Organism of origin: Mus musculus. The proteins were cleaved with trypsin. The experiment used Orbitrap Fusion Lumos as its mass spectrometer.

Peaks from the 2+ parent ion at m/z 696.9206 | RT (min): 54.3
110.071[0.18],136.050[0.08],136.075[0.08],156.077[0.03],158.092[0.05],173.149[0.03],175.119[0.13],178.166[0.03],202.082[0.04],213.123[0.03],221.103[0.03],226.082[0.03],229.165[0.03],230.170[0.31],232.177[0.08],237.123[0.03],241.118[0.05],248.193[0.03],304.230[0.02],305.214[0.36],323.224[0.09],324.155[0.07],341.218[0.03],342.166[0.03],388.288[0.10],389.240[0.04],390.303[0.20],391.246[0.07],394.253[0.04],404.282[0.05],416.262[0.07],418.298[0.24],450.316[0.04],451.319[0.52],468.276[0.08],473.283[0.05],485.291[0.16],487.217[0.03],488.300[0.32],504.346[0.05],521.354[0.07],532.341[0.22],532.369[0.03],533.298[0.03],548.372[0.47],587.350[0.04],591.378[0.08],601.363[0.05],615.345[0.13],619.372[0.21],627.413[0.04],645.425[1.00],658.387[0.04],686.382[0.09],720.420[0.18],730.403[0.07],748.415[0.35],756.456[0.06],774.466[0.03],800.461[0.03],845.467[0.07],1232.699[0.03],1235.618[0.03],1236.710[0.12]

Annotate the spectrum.
202.082  internal NS
305.214  intact tag
324.155  internal EPP
390.303  a1
418.298  b1
451.319  y1
504.346  a2
532.341  b2
548.372  y2
591.378  a3
601.363  b3-H2O
619.372  b3
627.413  y3-H2O
645.425  y3
720.420  a4
730.403  b4-H2O
748.415  b4
756.456  y4-H2O
774.466  y4
845.467  b5

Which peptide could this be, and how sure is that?
1. [TMTpro]-LNSEPPK[TMTpro] - secure

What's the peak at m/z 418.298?
The peak at m/z 418.298 is the ion b1, which here means the first residue (L), charge 1+.

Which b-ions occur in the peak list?
b1, b2, b3, b4 and b5.

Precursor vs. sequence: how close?
The calculated value is m/z 696.9208, and the resulting error is -0.2 ppm.